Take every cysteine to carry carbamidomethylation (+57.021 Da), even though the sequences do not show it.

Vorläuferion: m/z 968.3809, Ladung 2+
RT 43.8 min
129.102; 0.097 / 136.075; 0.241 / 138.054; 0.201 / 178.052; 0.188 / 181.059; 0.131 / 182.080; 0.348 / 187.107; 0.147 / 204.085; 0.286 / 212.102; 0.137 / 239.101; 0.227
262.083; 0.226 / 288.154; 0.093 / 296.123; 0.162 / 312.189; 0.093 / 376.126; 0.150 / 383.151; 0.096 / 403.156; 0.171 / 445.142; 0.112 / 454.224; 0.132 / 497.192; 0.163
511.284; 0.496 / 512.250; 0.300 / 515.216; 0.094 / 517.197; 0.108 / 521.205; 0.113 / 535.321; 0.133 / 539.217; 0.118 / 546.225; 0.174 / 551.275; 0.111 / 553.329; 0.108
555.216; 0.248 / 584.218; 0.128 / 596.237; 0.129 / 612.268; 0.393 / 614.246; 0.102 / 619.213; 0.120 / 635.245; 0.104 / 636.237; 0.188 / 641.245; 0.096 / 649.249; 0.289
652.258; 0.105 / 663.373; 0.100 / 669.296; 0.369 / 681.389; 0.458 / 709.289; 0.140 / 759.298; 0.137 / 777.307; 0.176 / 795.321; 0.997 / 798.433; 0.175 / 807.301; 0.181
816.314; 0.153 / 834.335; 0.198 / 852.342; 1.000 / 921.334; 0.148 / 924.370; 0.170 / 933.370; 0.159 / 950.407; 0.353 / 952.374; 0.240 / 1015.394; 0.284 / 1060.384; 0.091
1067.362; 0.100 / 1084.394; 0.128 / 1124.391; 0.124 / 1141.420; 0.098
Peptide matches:
* NM(+15.99)GGPYGGGNYGPGGSGGSGGY 99%
PTMs: oxidation on M2 | Mass error: -0.9 ppm | Matched intensity: 45% | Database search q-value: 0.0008 | From protein: Heterogeneous nuclear ribonucleoproteins A2/B1 (Hnrnpa2b1, O88569) | Taxon: Mus musculus | Neutral mass: 1934.747 Da
Fragment ions:
imm Y 136.075
y1 182.080
internal-GGP 212.102
y2 239.101
b2 262.083
y3 296.123
b4 376.126
y4 383.151
y6 497.192
internal-PYGGGN 546.225
y7 584.218
b6-NH3 619.213
b6 636.237
y8 641.245
y10-H2O 777.307
y10 795.321
b9 807.301
y11-H2O 834.335
y11 852.342
b10 921.334
y12 1015.394
b11-NH3 1067.362
b11 1084.394
b12-NH3 1124.391
b12 1141.420

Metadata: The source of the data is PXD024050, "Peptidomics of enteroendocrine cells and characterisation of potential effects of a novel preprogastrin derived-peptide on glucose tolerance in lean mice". Biological source: Mus musculus. Data were acquired on peptides that had not been treated with a protease. The mass spectrometer was Q Exactive.